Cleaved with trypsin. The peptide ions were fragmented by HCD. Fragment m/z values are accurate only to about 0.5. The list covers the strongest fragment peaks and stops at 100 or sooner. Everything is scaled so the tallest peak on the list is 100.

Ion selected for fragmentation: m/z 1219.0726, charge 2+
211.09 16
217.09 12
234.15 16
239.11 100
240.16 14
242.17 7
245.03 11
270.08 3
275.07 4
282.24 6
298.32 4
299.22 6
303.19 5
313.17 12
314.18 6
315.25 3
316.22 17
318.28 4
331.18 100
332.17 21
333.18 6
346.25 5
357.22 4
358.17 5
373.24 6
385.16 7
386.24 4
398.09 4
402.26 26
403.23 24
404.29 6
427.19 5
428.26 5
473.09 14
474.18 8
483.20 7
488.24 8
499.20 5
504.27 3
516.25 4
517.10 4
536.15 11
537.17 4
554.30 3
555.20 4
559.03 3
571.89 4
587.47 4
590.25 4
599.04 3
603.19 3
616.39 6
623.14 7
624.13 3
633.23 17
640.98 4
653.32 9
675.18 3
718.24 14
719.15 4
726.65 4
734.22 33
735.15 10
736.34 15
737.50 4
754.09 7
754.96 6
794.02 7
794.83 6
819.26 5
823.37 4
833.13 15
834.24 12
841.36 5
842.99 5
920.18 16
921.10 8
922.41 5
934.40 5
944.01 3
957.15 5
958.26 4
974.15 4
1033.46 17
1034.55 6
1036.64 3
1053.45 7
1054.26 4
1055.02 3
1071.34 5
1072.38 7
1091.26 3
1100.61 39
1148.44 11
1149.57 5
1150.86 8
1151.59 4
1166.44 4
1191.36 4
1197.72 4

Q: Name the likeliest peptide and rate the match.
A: HTPFASLSDDFADISVTC[Carbamidomethyl]AAPSK, very strong, 99%

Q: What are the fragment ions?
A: 331.18 y3 | 239.11 b2 | 734.22 y7 | 402.26 y4 | 633.23 y6 | 1033.46 y10 | 211.09 a2 | 920.18 y9 | 234.15 y2 | 833.13 y8 | 736.34 b7-H2O | 473.09 y5 | 313.17 y3-H2O | 217.09 y2-NH3 | 536.15 b5-H2O | 1148.44 y11 | 735.15 y7 isotope | 921.10 y9 isotope | 385.16 y4-NH3 | 1053.45 b10-H2O | 483.20 b4 | 623.14 b6-H2O | 1034.55 y10 isotope | 1071.34 b10 | 1149.57 y11 isotope | 841.36 b8 | 1054.26 b10-H2O isotope | 823.37 b8-H2O | 737.50 b7-H2O isotope | 537.17 b5-H2O isotope | 624.13 b6-H2O isotope | 554.30 b5